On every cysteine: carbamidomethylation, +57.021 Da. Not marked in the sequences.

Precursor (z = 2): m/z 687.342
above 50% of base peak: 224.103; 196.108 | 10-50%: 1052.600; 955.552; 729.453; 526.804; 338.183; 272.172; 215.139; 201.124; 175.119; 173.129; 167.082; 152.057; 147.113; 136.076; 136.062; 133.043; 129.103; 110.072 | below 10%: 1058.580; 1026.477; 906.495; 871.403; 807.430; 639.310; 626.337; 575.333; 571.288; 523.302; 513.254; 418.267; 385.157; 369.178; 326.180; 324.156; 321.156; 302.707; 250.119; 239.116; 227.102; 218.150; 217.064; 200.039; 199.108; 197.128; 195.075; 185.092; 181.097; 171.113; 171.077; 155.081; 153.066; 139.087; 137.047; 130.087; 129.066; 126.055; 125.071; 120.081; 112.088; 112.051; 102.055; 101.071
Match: GS(+79.97)PPPEPTLTAVK (0.98)
Modified residues: phosphorylation on S2
Source protein: C3H1-type domain-containing protein (NCU04254, Q7S7T0)
Location: 659-671
Order not fixed by the main ion series: G1-S2, P5-E6, P7-L9, T10-V12
Interpreted peaks:
147.113: y1
418.267: y4
729.453: y7
955.552: y9
1052.600: y10
526.804: y10(2+)
575.333: y11(2+)
129.103: y1-H2O
130.087: y1-NH3
224.103: b3-H3PO4
321.156: b4-H3PO4
324.156: int. PPE
102.055: imm(E)

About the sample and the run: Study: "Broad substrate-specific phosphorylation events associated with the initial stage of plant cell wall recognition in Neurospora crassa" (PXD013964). Derived from Neurospora crassa. The sample: strain: FGSC 2489; genotype: wild type; medium: Vogel's salts, pre-grown on 2% sucrose; treatment: glucomannodextrins; dose: 2 mM; time: 2 minute; extract: IMAC phosphopeptide enrichment. Digestion was done with trypsin. The instrument was Q Exactive.